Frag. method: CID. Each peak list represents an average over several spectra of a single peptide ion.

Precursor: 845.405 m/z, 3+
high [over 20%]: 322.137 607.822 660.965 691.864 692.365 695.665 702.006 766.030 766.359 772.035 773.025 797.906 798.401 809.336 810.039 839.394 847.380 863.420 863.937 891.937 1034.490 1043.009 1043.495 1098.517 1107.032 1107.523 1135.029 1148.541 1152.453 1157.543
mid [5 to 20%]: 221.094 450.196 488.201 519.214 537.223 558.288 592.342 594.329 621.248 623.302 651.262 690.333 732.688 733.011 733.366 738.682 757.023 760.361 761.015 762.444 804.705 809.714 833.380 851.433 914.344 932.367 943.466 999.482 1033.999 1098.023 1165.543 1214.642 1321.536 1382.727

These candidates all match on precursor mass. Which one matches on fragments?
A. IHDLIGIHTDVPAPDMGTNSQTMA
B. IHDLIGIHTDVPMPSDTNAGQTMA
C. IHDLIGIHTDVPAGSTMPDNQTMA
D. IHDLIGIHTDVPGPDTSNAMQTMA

A - IHDLIGIHTDVPAPDMGTNSQTMA. Count the b and y ions that match: 21 for A, 11 for B, 14 for C and 12 for D.

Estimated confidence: secure
Fragment assignments:
m/z 692.37: b13^2+ iso1
m/z 691.86: b13^2+
m/z 607.82: b11^2+
m/z 1148.54: b22-18^2+
m/z 1157.54: b22^2+
m/z 1107.52: b21^2+ iso1
m/z 1098.52: b21-17^2+
m/z 322.14: y3
m/z 1043.50: b20^2+ iso1
m/z 1043.01: b20^2+
m/z 863.42: b16^2+
m/z 798.40: b15^2+ iso1
m/z 863.94: b16^2+ iso1
m/z 1152.45: y11
m/z 1107.03: b21^2+
m/z 1034.49: b20-17^2+
m/z 839.39: precursor-18^3+
m/z 809.34: y8
m/z 797.91: b15^2+
m/z 891.94: b17^2+
m/z 999.48: b19^2+
m/z 221.09: y2
m/z 762.44: b7
m/z 1214.64: b11
m/z 537.22: y5
m/z 592.34: b5
m/z 519.21: y5-18
m/z 558.29: b10^2+
m/z 450.20: y4
m/z 1382.73: b13
m/z 1034.00: b20-18^2+
m/z 651.26: y6
m/z 1098.02: b21-18^2+